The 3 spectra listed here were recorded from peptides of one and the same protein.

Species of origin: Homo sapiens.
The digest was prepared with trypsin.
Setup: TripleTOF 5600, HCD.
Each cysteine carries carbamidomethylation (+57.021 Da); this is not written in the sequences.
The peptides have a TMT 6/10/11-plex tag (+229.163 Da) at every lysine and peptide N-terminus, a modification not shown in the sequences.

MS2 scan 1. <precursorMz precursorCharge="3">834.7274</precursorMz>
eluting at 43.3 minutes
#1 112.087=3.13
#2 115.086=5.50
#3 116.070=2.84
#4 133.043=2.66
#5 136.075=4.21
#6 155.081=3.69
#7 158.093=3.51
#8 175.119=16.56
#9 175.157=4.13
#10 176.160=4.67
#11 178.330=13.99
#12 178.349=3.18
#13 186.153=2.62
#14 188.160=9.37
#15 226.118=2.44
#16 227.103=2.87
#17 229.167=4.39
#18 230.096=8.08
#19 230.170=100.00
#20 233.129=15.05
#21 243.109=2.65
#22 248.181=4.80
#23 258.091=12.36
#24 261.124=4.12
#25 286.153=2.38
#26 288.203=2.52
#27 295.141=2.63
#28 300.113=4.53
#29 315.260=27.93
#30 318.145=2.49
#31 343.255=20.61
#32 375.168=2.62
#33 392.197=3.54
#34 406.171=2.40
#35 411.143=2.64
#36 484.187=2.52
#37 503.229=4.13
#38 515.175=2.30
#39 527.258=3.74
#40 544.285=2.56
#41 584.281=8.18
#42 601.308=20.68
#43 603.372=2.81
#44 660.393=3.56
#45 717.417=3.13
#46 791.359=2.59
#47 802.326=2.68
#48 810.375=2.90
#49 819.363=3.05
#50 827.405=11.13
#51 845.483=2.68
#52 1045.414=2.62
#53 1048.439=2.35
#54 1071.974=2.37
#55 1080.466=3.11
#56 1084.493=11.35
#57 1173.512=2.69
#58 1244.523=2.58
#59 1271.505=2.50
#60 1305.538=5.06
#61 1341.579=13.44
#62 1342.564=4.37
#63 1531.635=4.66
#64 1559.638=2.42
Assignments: 112.087 imm R-NH3, 133.043 imm C(cam), 136.075 imm Y, 158.093 y1-NH3, 175.119 y1, 230.170 tag ion, 243.109 internal GGQ, 286.153 y2-NH3, 315.260 a1, 318.145 internal PYG, 343.255 b1, 375.168 internal PYGG, 406.171 internal YGGQ, 484.187 internal PCPE, 503.229 internal PYGGQ, 515.175 internal PCPC, 527.258 y5-NH3, 544.285 y5, 584.281 y6-NH3, 601.308 y6, 603.372 b3, 660.393 b4, 717.417 b5, 810.375 y8-NH3, 827.405 y8, 845.483 b6, 1080.466 y19^2, 1084.493 y10, 1244.523 y11, 1341.579 y12
Putative peptide: LPYGGQCRPCPCPEGPGSQR - 0.99

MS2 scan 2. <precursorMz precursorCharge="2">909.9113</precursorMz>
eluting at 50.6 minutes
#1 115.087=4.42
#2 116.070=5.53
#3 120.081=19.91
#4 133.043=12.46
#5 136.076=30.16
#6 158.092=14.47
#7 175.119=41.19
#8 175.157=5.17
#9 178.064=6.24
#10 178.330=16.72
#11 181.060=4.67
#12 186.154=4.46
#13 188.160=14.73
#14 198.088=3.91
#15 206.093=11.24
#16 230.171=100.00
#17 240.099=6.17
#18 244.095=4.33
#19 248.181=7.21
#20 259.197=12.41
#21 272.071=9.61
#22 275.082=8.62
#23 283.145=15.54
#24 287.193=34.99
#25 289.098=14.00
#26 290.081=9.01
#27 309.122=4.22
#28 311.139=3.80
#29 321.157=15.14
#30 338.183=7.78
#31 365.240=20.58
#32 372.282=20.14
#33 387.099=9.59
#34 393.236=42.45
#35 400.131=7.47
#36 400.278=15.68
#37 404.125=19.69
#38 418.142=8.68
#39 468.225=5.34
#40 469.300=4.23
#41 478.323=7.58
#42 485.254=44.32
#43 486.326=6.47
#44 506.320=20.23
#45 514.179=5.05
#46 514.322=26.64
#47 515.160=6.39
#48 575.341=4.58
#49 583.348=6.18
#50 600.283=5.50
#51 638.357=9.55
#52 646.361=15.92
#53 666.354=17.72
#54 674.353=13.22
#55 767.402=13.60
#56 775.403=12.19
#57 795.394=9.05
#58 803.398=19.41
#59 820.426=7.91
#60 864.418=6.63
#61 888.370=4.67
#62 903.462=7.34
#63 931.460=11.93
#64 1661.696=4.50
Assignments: 120.081 imm F, 133.043 imm C(cam), 136.076 imm Y, 158.092 y1-NH3, 175.119 y1, 230.171 tag ion, 259.197 a1, 287.193 b1, 321.157 y2-NH3, 338.183 y2, 372.282 a2, 400.131 internal CEQ-H2O, 400.278 b2, 404.125 internal NCE, 418.142 internal CEQ, 468.225 y3-NH3, 485.254 y3, 486.326 a3, 514.322 b3, 600.283 y4, 646.361 a4, 674.353 b4, 775.403 a5, 803.398 b5, 888.370 y6, 903.462 a6, 931.460 b6
Putative peptide: GLNCEQCQDFYR - 0.99

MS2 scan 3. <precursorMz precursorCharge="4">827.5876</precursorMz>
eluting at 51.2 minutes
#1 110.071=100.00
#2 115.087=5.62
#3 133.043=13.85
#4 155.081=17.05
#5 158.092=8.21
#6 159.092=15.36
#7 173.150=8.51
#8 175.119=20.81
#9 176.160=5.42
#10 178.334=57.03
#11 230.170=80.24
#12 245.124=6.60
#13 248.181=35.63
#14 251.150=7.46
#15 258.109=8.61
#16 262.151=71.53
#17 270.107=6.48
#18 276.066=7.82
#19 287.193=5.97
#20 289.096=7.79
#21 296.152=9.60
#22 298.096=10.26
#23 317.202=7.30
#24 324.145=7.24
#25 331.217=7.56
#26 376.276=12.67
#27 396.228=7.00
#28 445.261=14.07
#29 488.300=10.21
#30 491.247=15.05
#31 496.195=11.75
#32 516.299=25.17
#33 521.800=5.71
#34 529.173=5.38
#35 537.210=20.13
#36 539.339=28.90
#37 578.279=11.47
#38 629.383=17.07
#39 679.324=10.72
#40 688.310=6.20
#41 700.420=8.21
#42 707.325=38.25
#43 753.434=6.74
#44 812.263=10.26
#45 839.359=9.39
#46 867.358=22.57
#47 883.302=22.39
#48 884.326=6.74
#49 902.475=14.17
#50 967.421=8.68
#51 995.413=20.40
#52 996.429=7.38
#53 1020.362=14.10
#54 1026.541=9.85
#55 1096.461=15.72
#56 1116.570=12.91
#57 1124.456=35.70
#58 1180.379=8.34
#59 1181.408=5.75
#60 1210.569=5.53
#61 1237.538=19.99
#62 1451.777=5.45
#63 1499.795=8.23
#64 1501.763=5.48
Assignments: 110.071 imm H, 133.043 imm C(cam), 155.081 internal PG, 158.092 y1-NH3, 159.092 imm W, 175.119 y1, 230.170 tag ion, 245.124 y2-NH3, 251.150 internal LH, 258.109 internal QE, 262.151 y2, 270.107 internal GDP, 276.066 internal CD, 289.096 internal CQ, 296.152 internal HW-CO, 298.096 internal CH, 324.145 internal HW, 331.217 b1, 491.247 b2, 496.195 internal HWGD, 537.210 y4, 578.279 b3, 679.324 a4, 707.325 b4, 812.263 y6, 839.359 a5, 867.358 b5, 883.302 y7, 967.421 a6, 995.413 b6, 1020.362 y8, 1096.461 a7, 1124.456 b7, 1237.538 b8
Putative peptide: TCSECQELHWGDPGLQCHACDCDSR - 0.99

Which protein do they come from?
Laminin subunit beta-2 (LAMB2, P55268).